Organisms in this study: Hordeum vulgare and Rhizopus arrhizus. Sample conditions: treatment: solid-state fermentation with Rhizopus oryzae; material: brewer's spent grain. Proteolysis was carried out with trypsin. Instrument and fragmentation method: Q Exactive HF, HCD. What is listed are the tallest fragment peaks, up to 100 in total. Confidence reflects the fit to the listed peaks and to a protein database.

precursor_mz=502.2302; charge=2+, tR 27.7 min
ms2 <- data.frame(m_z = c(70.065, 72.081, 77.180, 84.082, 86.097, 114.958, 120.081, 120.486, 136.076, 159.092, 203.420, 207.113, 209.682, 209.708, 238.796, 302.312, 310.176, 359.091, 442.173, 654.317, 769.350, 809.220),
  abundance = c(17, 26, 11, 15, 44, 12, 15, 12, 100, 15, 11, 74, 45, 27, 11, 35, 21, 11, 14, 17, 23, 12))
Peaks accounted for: 310.176 is y2 +YK, 654.317 is y5 +WSA, 769.350 is y6 +D, 207.113 is a2, 84.082 is K-NH3 immonium, 136.076 is Y immonium, 159.092 is W immonium
Rank 1: AYDWSAYK
Chance of being right: 0.90
Modifications: none | Calculated mass: 1002.4447 Da | Bond coverage: 3 of 7 | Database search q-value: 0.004 | Order not shown by the fragments: A1-Y2, W4-A6, Y7-K8